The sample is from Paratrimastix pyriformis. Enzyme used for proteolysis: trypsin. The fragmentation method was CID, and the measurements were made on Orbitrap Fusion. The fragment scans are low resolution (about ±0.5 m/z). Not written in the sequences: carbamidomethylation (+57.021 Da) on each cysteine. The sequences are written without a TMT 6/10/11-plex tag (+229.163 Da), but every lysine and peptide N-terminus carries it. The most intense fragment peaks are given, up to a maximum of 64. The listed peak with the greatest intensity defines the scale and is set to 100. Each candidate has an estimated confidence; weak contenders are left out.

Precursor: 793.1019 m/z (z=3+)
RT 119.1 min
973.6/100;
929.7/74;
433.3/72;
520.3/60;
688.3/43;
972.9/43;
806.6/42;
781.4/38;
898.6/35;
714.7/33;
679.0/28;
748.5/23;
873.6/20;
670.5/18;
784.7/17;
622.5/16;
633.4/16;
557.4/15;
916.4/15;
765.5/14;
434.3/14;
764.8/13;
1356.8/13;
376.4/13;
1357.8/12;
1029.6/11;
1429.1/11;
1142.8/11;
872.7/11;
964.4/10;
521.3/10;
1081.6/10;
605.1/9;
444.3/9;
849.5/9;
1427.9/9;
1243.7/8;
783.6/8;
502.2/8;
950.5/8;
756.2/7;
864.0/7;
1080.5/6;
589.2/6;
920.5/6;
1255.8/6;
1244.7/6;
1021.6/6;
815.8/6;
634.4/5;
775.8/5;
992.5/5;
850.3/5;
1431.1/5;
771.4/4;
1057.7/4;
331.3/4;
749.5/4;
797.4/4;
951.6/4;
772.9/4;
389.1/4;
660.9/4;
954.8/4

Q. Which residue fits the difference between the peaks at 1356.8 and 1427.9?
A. Peak-to-peak difference 71.1; matches alanine (A), residue mass 71.0.

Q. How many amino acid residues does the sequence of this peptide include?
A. Length: 18 residues.

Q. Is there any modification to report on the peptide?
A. No, none.

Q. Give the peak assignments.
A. 929.7 = b_15 2+, 433.3 = y_2, 520.3 = y_3, 688.3 = b_4-H2O, 972.9 = b_16 2+, 806.6 = b_13-H2O 2+, 714.7 = b_11 2+, 679.0 = b_10 2+, 748.5 = y_5, 622.5 = b_9 2+, 633.4 = y_4, 434.3 = y_2 M+1, 764.8 = b_12 2+ or y_12 2+, 1356.8 = b_10, 376.4 = y_1, 1357.8 = b_10 M+1, 521.3 = y_3 M+1, 849.5 = y_6, 1427.9 = b_11, 1243.7 = b_9, 950.5 = y_7, 864.0 = b_14-H2O 2+, 1080.5 = b_8, 920.5 = b_15-H2O 2+, 1244.7 = b_9 M+1, 1021.6 = y_8, 634.4 = y_4 M+1, 992.5 = b_17-H2O 2+, 749.5 = y_5 M+1

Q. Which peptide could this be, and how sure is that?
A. LYVTGSTEYIATTDISGK, 0.99

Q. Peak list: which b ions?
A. b8, b9, b10, b11, b15 and b16.

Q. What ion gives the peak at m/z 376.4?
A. The ion at m/z 376.4 is y_1, corresponding to the last residue (K), charge 1+.

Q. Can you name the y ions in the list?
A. y1, y2, y3, y4, y5, y6, y7 and y8.